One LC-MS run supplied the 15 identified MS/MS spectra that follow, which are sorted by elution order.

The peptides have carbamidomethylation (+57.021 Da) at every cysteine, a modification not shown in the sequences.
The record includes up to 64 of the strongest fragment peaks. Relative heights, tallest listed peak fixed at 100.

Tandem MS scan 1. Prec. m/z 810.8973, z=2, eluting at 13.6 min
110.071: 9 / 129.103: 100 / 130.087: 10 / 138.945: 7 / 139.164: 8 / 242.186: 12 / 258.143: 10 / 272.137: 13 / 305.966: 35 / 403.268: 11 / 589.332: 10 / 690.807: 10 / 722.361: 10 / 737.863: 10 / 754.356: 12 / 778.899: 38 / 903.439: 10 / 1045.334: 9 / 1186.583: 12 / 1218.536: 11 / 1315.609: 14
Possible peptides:
1) IKEAEM[Oxidation]NAEADKQK, 90%
Precursor mass error: -1.5 ppm
Bond coverage: 4 of 13
Order taken from the database: E3-E9, A10-D11, K12-K14
Fragment matches: 129.10 y1-H2O; 130.09 y1-NH3; 242.19 b2; 258.14 y2-NH3; 403.27 y3; 589.33 y5; 722.36 y13-CH4SO^2; 754.36 y13^2; 778.90 precursor-CH4SO^2; 1218.54 b11; 1315.61 y12-CH4SO

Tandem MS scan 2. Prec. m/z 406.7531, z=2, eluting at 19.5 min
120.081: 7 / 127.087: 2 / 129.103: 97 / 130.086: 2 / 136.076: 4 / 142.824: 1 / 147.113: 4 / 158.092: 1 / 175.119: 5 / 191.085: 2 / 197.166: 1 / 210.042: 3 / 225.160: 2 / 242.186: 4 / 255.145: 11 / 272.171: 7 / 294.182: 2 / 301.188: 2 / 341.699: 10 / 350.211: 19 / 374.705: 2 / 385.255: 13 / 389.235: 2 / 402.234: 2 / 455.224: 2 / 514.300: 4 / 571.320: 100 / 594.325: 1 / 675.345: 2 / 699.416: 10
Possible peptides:
1) LKGEIPR, 99%
Precursor mass error: +0.1 ppm
Bond coverage: 6 of 6
Order taken from the database: none
Fragment matches: 158.09 y1-NH3; 175.12 y1; 225.16 b2-NH3; 242.19 b2; 255.15 y2-NH3; 272.17 y2; 341.70 y6-NH3^2; 350.21 y6^2; 385.26 y3; 514.30 y4; 571.32 y5; 699.42 y6

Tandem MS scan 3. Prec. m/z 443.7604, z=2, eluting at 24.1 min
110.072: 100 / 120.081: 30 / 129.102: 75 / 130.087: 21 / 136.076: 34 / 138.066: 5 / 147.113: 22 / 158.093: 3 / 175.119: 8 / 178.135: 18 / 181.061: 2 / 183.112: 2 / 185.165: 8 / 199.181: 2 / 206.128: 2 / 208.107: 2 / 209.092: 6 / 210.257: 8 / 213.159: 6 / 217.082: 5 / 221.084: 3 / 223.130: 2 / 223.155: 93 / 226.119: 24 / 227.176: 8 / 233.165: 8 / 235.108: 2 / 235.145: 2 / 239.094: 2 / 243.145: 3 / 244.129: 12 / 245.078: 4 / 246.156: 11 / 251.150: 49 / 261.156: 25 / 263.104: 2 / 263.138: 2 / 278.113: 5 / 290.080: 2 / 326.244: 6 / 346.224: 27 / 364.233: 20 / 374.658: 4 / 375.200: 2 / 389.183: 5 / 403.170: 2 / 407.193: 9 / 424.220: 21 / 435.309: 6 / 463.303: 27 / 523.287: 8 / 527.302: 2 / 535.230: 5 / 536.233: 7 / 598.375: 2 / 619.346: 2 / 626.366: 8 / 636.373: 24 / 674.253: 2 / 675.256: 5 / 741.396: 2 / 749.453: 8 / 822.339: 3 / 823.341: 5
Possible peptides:
1) HILVYNK, 99%
Precursor mass error: -1.1 ppm
Bond coverage: 6 of 6
Order taken from the database: none
Fragment matches: 110.07 immonium H; 129.10 y1-H2O; 130.09 y1-NH3; 136.08 immonium Y; 147.11 y1; 185.17 internal LV-CO; 199.18 internal IL-CO; 213.16 internal LV; 223.16 a2; 227.18 internal IL; 235.15 internal VY-CO; 243.15 y2-H2O; 244.13 y2-NH3; 251.15 b2; 261.16 y2; 263.14 internal VY; 278.11 internal YN; 326.24 internal ILV; 346.22 b3-H2O; 364.23 b3; 407.19 y3-NH3; 424.22 y3; 435.31 a4; 463.30 b4; 523.29 y4; 598.38 a5; 619.35 y5-NH3; 626.37 b5; 636.37 y5; 749.45 y6

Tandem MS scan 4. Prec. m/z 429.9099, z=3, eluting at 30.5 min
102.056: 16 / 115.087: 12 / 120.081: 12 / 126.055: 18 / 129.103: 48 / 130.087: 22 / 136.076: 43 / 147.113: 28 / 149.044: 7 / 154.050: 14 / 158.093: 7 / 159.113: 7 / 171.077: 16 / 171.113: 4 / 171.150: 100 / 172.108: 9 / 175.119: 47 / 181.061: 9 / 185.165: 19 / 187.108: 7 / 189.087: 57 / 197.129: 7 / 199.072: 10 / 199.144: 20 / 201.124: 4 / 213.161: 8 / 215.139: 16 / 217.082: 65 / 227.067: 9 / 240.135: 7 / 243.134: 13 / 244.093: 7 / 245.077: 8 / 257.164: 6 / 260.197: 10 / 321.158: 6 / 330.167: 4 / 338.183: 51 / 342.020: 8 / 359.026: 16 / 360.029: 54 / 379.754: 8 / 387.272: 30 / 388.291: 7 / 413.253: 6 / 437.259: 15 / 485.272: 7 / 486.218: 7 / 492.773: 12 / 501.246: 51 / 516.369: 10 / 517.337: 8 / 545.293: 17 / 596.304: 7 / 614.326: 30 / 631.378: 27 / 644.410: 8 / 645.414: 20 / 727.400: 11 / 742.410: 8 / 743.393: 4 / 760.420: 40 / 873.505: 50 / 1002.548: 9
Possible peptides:
1) VVSELENEKIK, 99%
Precursor mass error: -0.2 ppm
Bond coverage: 9 of 10
Order taken from the database: none
Fragment matches: 102.06 immonium E; 129.10 y1-H2O; 130.09 y1-NH3; 147.11 y1; 171.15 a2; 199.14 b2; 260.20 y2; 330.17 internal SEL; 388.29 y3; 437.26 y7^2; 485.27 internal NEKI; 486.22 internal ELEN; 492.77 y8-H2O^2; 517.34 y4; 545.29 y9^2; 631.38 y5; 742.41 y6-H2O; 743.39 y6-NH3; 760.42 y6; 873.51 y7; 1002.55 y8

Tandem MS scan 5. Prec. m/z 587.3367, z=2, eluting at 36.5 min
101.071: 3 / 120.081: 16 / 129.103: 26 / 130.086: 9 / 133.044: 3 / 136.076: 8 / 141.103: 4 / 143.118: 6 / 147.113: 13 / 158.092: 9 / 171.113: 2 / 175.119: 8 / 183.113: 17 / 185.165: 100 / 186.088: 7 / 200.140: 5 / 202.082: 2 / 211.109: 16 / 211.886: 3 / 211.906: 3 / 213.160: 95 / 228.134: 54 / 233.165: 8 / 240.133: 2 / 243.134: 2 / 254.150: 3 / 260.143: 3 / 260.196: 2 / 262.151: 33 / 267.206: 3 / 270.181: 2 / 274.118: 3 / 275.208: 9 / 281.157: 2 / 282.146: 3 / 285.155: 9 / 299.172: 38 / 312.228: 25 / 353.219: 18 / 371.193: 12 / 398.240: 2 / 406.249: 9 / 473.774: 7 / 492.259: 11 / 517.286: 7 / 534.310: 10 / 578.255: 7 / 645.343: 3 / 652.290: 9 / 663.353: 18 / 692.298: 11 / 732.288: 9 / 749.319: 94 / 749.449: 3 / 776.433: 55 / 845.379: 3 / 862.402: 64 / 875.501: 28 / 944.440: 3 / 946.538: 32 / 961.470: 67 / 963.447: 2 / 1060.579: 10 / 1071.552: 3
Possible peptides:
1) LNAVLEQMKK, 99%
Precursor mass error: +0.1 ppm
Bond coverage: 9 of 9
Order taken from the database: none
Fragment matches: 101.07 immonium Q; 129.10 y1-H2O; 130.09 y1-NH3; 147.11 y1; 200.14 a2; 211.11 b2-NH3; 228.13 b2; 275.21 y2; 282.15 b3-NH3; 285.16 internal NAV; 299.17 b3; 371.19 internal LEQ; 398.24 b4; 406.25 y3; 473.77 y8^2; 517.29 y4-NH3; 534.31 y4; 645.34 y5-H2O; 663.35 y5; 776.43 y6; 875.50 y7; 946.54 y8; 1060.58 y9

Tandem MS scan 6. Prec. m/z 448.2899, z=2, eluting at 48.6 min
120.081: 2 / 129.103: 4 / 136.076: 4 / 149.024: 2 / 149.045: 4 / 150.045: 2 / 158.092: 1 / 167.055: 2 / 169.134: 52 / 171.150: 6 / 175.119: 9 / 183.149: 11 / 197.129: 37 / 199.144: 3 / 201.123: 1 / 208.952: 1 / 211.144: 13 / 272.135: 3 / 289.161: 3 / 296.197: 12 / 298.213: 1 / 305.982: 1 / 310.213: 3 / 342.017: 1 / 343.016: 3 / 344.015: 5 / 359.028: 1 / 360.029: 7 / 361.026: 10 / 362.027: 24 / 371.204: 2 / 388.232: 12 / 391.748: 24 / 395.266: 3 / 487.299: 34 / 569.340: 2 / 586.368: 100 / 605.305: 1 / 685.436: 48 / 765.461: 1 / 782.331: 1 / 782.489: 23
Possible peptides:
1) IPVVVVNR, 99%
Precursor mass error: +0.2 ppm
Bond coverage: 7 of 7
Order taken from the database: none
Fragment matches: 158.09 y1-NH3; 169.13 internal PV-CO; 171.15 internal VV-CO; 175.12 y1; 183.15 a2; 197.13 internal PV; 199.14 internal VV; 211.14 b2; 272.14 y2-NH3; 289.16 y2; 296.20 internal PVV; 298.21 internal VVV; 310.21 b3; 371.20 y3-NH3; 388.23 y3; 391.75 y7^2; 395.27 internal PVVV; 487.30 y4; 569.34 y5-NH3; 586.37 y5; 685.44 y6; 765.46 y7-NH3; 782.49 y7

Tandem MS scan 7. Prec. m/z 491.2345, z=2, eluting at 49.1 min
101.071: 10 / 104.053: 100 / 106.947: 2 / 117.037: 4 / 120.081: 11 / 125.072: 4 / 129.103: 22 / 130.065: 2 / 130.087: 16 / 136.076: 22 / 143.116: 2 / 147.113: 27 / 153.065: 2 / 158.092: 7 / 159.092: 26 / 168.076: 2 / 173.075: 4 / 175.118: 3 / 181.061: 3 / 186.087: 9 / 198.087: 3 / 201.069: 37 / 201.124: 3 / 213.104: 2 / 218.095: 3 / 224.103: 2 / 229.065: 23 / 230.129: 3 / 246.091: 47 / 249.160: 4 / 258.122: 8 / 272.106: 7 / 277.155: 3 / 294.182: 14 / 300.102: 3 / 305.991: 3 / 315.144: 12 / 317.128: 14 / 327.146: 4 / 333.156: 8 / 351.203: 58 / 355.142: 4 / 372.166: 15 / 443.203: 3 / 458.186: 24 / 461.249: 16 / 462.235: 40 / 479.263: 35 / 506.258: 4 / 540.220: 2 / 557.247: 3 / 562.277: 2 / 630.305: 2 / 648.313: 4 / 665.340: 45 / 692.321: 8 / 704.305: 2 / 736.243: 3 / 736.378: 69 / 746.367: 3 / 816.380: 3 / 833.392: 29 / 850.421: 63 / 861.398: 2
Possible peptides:
1) MNAWQGFK, 99%
Precursor mass error: +0.6 ppm
Bond coverage: 7 of 7
Order taken from the database: none
Fragment matches: 101.07 immonium Q; 104.05 immonium M; 120.08 immonium F; 129.10 y1-H2O; 130.09 y1-NH3; 147.11 y1; 158.09 internal NA-CO; 159.09 immonium W; 186.09 internal NA; 218.10 a2; 229.07 b2-NH3; 230.13 internal AW-CO; 246.09 b2; 258.12 internal AW; 277.16 y2-NH3; 294.18 y2; 300.10 b3-NH3; 315.14 internal WQ; 317.13 b3; 333.16 internal QGF; 351.20 y3; 372.17 internal NAW; 443.20 internal AWQG; 461.25 y4-H2O; 462.24 y4-NH3; 479.26 y4; 648.31 y5-NH3; 665.34 y5; 736.38 y6; 833.39 y7-NH3; 850.42 y7

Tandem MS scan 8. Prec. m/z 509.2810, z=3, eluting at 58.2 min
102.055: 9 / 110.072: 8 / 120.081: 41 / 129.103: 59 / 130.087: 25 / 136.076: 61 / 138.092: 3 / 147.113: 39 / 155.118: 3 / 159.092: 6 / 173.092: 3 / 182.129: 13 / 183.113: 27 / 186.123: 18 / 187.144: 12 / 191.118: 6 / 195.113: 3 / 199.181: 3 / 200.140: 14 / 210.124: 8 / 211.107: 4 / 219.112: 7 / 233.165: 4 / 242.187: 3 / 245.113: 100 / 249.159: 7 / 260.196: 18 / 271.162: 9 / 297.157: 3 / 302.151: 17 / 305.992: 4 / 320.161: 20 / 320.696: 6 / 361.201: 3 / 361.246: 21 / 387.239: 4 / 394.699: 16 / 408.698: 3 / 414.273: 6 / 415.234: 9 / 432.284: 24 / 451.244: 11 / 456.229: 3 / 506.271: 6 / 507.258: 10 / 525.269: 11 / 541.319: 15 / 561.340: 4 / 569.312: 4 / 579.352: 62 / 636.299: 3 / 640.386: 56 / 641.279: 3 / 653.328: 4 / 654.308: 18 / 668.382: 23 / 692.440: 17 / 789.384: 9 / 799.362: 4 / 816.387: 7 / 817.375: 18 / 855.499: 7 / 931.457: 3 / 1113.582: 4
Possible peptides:
1) QVGKEEYIFATIK, 99%
Precursor mass error: +1.6 ppm
Bond coverage: 8 of 12
Order taken from the database: Q1-K4
Fragment matches: 102.06 immonium E; 120.08 immonium F; 129.10 y1-H2O; 130.09 y1-NH3; 136.08 immonium Y; 147.11 y1; 173.09 internal AT; 186.12 internal GK; 191.12 internal FA-CO; 200.14 a2; 210.12 b2-H2O; 211.11 b2-NH3; 219.11 internal FA; 242.19 y2-H2O; 260.20 y2; 302.15 internal FAT-H2O; 320.16 internal FAT; 361.25 y3; 408.70 b7-H2O^2; 414.27 y4-H2O; 432.28 y4; 525.27 b5-NH3; 561.34 y5-H2O; 579.35 y5; 653.33 b6-H2O; 654.31 b6-NH3; 692.44 y6; 816.39 b7-H2O; 817.38 b7-NH3; 855.50 y7; 1113.58 y9

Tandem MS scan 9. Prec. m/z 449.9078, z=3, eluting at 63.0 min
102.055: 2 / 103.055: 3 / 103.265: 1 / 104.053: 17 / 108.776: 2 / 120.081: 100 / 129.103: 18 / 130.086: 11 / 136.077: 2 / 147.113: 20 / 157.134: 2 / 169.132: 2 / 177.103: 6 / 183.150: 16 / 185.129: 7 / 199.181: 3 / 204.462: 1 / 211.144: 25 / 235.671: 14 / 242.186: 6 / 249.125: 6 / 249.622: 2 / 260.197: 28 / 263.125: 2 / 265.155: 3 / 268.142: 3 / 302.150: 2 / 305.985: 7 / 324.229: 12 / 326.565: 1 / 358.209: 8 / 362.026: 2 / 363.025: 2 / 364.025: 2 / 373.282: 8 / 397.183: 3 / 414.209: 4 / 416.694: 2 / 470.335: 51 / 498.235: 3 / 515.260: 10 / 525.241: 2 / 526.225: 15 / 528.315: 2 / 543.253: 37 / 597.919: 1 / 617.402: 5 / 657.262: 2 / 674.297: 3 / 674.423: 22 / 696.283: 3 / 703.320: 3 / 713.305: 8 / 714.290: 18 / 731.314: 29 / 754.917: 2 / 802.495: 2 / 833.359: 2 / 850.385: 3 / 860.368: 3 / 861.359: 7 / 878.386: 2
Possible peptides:
1) QREEMGFPLLK, 99%
Precursor mass error: -0.1 ppm
Bond coverage: 8 of 10
Order taken from the database: Q1-E3
Fragment matches: 102.06 immonium E; 104.05 immonium M; 120.08 immonium F; 129.10 y1-H2O; 130.09 y1-NH3; 147.11 y1; 183.15 internal PL-CO; 211.14 internal PL; 235.67 y4^2; 242.19 y2-H2O; 260.20 y2; 263.13 b4-H2O^2; 268.14 b2-NH3; 302.15 internal GFP; 324.23 internal PLL; 373.28 y3; 397.18 b3-NH3; 414.21 b3; 470.34 y4; 515.26 a4; 525.24 b4-H2O; 526.23 b4-NH3; 543.25 b4; 617.40 y5; 657.26 b5-NH3; 674.30 b5; 674.42 y6; 703.32 a6; 713.31 b6-H2O; 714.29 b6-NH3; 731.31 b6; 850.39 a7; 860.37 b7-H2O; 861.36 b7-NH3; 878.39 b7

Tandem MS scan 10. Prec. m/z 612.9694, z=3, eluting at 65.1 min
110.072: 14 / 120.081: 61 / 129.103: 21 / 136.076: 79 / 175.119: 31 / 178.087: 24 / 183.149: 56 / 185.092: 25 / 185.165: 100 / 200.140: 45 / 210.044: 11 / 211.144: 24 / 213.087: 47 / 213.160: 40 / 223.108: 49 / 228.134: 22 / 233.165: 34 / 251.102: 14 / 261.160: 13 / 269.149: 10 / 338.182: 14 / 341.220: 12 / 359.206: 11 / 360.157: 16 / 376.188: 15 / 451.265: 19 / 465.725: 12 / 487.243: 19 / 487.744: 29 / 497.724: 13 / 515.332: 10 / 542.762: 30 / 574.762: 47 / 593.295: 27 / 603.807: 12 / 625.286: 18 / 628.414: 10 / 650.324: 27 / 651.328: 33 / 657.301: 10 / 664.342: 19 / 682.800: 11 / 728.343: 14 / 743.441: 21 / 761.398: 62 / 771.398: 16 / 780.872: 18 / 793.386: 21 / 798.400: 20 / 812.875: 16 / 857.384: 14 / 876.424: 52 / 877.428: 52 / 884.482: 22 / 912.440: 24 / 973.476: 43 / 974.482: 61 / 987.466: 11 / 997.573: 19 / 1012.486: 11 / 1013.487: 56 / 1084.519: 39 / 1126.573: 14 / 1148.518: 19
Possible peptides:
1) IVFLDTPGHEAFTSM[Oxidation]R, 99%
Precursor mass error: -0.7 ppm
Bond coverage: 10 of 15
Order taken from the database: I1-V2, F3-L4, P7-G8, T13-M15
Fragment matches: 110.07 immonium H; 120.08 immonium F; 175.12 y1; 185.17 a2; 213.16 b2; 376.19 internal FLD; 465.73 y8-CH4SO^2; 497.72 y8^2; 542.76 y10-CH4SO^2; 574.76 y10^2; 625.29 y11^2; 657.30 y5; 664.34 b12^2; 682.80 y12^2; 728.34 y6; 780.87 y14-CH4SO^2; 793.39 y7-CH4SO; 812.88 y14^2; 857.38 y7; 987.47 y9-CH4SO; 1084.52 y10-CH4SO; 1148.52 y10
Further peaks fit a co-eluting peptide: YSPDFYIYR/2 at m/z 612.29, with 251.10 b2; 338.18 y2; 451.27 y3; 761.40 y5; 876.42 y6; 973.48 y7

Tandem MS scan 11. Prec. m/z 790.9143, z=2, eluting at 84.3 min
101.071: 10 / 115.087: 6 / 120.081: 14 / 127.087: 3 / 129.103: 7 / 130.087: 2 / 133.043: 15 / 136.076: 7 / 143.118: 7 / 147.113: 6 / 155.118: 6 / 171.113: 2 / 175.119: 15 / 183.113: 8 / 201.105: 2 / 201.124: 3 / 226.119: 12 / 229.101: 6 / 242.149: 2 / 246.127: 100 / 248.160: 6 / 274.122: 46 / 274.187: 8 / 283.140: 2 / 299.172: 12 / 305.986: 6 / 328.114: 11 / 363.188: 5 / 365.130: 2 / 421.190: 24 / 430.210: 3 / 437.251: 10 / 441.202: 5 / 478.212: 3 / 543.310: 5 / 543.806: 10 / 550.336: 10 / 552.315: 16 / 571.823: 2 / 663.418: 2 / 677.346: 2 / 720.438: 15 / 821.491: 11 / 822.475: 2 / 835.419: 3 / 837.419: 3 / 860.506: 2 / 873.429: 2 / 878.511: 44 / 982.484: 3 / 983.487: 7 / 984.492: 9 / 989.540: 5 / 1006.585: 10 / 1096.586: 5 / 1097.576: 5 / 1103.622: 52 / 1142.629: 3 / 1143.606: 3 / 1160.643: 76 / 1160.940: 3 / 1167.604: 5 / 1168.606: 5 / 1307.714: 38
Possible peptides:
1) CLFGPQGTGILYVR, 99%
Precursor mass error: -2.6 ppm
Bond coverage: 11 of 13
Order taken from the database: C1-L2, P5-Q6
Fragment matches: 101.07 immonium Q; 120.08 immonium F; 133.04 a1; 136.08 immonium Y; 175.12 y1; 226.12 internal PQ; 246.13 a2; 274.12 b2; 274.19 y2; 283.14 internal GPQ; 421.19 b3; 430.21 internal FGPQ; 437.25 y3; 478.21 b4; 543.31 y10-H2O^2; 543.81 y10-NH3^2; 550.34 y4; 552.32 y10^2; 571.82 y11-H2O^2; 663.42 y5; 720.44 y6; 821.49 y7; 860.51 y8-H2O; 878.51 y8; 989.54 y9-NH3; 1103.62 y10; 1142.63 y11-H2O; 1160.64 y11; 1307.71 y12
Further peaks fit a co-eluting peptide: GIQIALFSAGGSISEK/2 at m/z 789.43, with 147.11 y1; 171.11 b2; 299.17 b3; 363.19 y3; 677.35 y7; 835.42 y9; 982.48 y10

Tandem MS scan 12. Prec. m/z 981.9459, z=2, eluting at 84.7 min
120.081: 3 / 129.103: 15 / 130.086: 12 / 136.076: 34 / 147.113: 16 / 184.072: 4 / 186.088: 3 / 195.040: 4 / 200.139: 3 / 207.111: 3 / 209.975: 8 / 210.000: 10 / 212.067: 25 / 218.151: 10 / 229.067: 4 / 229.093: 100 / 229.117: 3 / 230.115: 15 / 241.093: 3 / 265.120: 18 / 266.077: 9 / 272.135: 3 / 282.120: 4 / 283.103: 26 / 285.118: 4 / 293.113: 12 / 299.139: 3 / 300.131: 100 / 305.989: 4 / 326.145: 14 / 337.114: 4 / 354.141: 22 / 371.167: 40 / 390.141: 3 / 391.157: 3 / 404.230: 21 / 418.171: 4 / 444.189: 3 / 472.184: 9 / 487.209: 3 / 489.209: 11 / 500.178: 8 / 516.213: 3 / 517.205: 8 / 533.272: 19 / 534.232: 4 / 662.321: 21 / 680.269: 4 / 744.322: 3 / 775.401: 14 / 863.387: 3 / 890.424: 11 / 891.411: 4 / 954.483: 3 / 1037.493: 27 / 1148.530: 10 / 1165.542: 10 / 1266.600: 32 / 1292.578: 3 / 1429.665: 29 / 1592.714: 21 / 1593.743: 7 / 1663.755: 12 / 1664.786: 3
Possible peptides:
1) NNAAYYTQFDIEEWAK, 99%
Precursor mass error: -1.2 ppm
Bond coverage: 14 of 15
Order taken from the database: none
Fragment matches: 120.08 immonium F; 129.10 y1-H2O; 130.09 y1-NH3; 136.08 immonium Y; 147.11 y1; 186.09 internal NA; 200.14 y2-H2O; 212.07 b2-NH3; 218.15 y2; 229.09 b2; 229.12 internal DI; 230.12 internal TQ; 265.12 internal YT; 272.14 a3; 282.12 b3-H2O; 283.10 b3-NH3; 300.13 b3; 354.14 b4-NH3; 371.17 b4; 404.23 y3; 516.21 internal EEWA; 517.21 b5-NH3; 533.27 y4; 534.23 b5; 662.32 y5; 680.27 b6-NH3; 775.40 y6; 890.42 y7; 1037.49 y8; 1148.53 y9-NH3; 1165.54 y9; 1266.60 y10; 1429.67 y11; 1592.71 y12; 1663.76 y13

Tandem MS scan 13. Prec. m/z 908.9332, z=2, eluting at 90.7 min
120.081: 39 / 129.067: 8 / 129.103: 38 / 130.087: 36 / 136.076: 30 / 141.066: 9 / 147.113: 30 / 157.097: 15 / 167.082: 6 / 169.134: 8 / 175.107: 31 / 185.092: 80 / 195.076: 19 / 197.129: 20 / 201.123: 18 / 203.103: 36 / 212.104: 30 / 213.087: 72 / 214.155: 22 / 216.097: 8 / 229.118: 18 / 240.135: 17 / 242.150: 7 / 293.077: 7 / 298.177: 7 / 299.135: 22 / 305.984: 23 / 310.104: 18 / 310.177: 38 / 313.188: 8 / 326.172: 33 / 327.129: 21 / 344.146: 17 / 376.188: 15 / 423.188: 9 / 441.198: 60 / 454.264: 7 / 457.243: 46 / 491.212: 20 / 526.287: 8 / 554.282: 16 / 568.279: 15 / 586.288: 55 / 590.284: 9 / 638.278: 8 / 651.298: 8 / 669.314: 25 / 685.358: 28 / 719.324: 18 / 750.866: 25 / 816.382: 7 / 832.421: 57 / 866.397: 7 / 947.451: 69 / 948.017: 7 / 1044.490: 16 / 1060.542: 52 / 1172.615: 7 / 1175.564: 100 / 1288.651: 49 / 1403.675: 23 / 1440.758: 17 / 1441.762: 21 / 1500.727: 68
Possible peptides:
1) TTNPDIDIDFVEFYK, 99%
Precursor mass error: -2.7 ppm
Bond coverage: 13 of 14
Order taken from the database: none
Fragment matches: 120.08 immonium F; 129.10 y1-H2O; 130.09 y1-NH3; 136.08 immonium Y; 147.11 y1; 175.11 a2; 185.09 b2-H2O; 201.12 internal DI-CO; 203.10 b2; 212.10 internal NP; 213.09 internal PD; 216.10 internal TN; 229.12 internal DI; 299.14 b3-H2O; 310.18 y2; 326.17 internal PDI; 327.13 internal NPD; 344.15 internal DID; 376.19 internal IDF; 441.20 internal PDID; 457.24 y3; 491.21 internal DIDF; 554.28 internal PDIDI; 568.28 y4-H2O; 586.29 y4; 669.31 internal PDIDID; 685.36 y5; 750.87 y12^2; 832.42 y6; 947.45 y7; 1060.54 y8; 1175.56 y9; 1288.65 y10; 1403.68 y11; 1500.73 y12

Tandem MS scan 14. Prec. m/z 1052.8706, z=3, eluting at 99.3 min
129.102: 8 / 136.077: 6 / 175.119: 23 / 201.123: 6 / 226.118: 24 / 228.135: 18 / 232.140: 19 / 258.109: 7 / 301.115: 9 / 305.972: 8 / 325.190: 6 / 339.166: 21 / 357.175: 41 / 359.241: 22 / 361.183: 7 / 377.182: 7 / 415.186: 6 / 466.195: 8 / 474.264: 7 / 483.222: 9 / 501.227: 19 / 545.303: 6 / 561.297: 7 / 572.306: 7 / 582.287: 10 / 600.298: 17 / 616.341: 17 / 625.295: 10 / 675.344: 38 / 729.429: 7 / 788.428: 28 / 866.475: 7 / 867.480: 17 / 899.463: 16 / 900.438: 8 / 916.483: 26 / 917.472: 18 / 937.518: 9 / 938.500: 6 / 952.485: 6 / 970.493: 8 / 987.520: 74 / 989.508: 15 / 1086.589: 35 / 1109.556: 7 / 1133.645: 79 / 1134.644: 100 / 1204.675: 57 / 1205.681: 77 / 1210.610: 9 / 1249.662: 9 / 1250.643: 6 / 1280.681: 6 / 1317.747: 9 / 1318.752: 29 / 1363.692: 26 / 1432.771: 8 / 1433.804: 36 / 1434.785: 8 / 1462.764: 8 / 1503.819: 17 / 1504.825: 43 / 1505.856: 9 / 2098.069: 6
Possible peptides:
1) ELNLQSGVDPEVGQDLVNYVAQLNSDAIR, 90%
Precursor mass error: +5.2 ppm
Bond coverage: 13 of 28
Order taken from the database: E1-N3, L4-L16, A27-I28
Fragment matches: 136.08 immonium Y; 175.12 y1; 301.12 internal GQD; 339.17 b3-H2O; 357.18 b3; 359.24 y3; 377.18 internal VNY; 474.26 y4; 561.30 y5; 675.34 y6; 788.43 y7; 899.46 y8-NH3; 916.48 y8; 970.49 y9-NH3; 987.52 y9; 1086.59 y10; 1249.66 y11; 1363.69 y12; 1462.76 y13

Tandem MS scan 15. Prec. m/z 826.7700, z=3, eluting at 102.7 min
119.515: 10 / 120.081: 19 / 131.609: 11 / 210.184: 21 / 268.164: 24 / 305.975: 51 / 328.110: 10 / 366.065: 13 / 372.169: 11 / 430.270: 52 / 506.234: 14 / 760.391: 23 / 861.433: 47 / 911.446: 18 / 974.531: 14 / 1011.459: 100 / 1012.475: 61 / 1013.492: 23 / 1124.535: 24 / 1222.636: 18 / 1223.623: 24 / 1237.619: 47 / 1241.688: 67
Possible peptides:
1) NRYDTFVDILPVAITSIVNGDR, 90%
Precursor mass error: -1.3 ppm
Bond coverage: 6 of 21
Order taken from the database: N1-D8, P11-A13, S16-R22
Fragment matches: 120.08 immonium F; 268.16 internal PVA; 506.23 b8^2; 760.39 y7; 861.43 y8; 974.53 y9; 1011.46 b8; 1124.54 b9; 1237.62 b10; 1241.69 y12

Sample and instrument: This sample is of Clostridioides difficile 630 origin. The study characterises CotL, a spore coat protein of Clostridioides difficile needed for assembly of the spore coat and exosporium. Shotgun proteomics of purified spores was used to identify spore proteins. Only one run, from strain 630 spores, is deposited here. Spore protein pellets in 8 M urea/100 mM NH4HCO3, sonicated, reduced (TCEP), alkylated (iodoacetamide), digested with Lys-C then trypsin, C18 desalted; nLC-1000 coupled to Q Exactive HF, DDA. Sample details: strain: 630; material: spores; extract: total spore proteins, urea 8 M. Proteins were subjected to digestion with trypsin. The spectra come from Q Exactive HF, and fragmentation was by HCD.